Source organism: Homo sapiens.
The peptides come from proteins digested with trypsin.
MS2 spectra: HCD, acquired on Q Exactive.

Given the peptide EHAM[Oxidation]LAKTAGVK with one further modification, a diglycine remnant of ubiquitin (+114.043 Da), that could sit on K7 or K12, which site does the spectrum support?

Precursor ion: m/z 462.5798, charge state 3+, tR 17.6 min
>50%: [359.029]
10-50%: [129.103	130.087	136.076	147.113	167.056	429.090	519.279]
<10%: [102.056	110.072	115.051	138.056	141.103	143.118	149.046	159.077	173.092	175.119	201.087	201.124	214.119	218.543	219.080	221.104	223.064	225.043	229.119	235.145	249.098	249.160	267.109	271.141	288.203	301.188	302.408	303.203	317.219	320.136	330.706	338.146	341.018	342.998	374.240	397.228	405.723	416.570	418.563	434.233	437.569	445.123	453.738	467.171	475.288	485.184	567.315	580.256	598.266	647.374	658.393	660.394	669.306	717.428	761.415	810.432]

Answer: K7 (EHAM[Oxidation]LAK[GG]TAGVK). There is a fit between y1 at 147.113, y4 at 374.240 and y5 at 475.288 and K7, and none between y1 at 147.113, y4 at 374.240 and y5 at 475.288 and K12.

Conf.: secure
Interpreted peaks: 102.056 (a1) | 110.072 (Imm-H) | 129.103 (y1-18) | 130.087 (y1-17) | 147.113 (y1) | 249.098 (b2-18) | 267.109 (b2) | 303.203 (y3) | 320.136 (b3-18) | 338.146 (b3) | 374.240 (y4) | 467.171 (b4-18) | 475.288 (y5) | 485.184 (b4) | 580.256 (b5-18) | 598.266 (b5) | 669.306 (b6) | 717.428 (y6)